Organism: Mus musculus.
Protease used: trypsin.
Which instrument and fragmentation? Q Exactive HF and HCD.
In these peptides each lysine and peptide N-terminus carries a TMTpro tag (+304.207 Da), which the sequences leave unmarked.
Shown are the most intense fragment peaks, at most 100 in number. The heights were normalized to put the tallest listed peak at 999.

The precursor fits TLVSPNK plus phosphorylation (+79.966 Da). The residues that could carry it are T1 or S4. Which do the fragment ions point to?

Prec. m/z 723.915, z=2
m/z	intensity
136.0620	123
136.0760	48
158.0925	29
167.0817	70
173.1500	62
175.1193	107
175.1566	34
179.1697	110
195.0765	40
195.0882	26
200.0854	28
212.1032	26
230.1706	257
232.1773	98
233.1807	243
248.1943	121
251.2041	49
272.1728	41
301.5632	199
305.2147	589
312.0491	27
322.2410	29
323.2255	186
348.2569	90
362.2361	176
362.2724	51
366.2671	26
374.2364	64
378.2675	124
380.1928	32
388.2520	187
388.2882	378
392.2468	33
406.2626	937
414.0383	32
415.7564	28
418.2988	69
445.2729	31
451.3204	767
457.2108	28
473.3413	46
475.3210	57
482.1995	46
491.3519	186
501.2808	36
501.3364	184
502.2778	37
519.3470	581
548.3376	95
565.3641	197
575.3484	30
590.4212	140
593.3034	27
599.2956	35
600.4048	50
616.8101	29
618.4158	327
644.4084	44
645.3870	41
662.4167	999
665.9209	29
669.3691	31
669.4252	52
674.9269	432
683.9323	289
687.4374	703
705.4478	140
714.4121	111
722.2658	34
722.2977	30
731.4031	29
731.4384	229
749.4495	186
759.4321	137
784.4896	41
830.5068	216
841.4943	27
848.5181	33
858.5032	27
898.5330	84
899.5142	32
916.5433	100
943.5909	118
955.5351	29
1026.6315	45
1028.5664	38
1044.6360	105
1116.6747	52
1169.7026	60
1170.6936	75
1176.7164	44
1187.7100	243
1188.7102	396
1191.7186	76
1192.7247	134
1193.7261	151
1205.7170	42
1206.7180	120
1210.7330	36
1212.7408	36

The modification is on S4: TLVS[+79.9663]PNK. There is a fit between b1+ at 406.2626, b2+ at 519.3470 and b3+ at 618.4158 and S4, and none between b1+ at 406.2626, b2+ at 519.3470 and b3+ at 618.4158 and T1.

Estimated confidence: almost certain, 99%
Annotated peaks: 212.1032 [int. PN], 305.2147 [tag ion], 378.2675 [a1+], 406.2626 [b1+], 415.7564 [y5-H3PO4++], 451.3204 [y1+], 491.3519 [a2+], 501.3364 [b2-H2O+], 519.3470 [b2+], 548.3376 [y2-NH3+], 565.3641 [y2+], 590.4212 [a3+], 600.4048 [b3-H2O+], 618.4158 [b3+], 644.4084 [y3-H2O+], 645.3870 [y3-NH3+], 662.4167 [y3+], 674.9269 [parent-H3PO4++], 687.4374 [b4-H3PO4+], 731.4384 [y4-H3PO4+], 784.4896 [b5-H3PO4+], 830.5068 [y5-H3PO4+], 898.5330 [b6-H3PO4+], 943.5909 [y6-H3PO4+]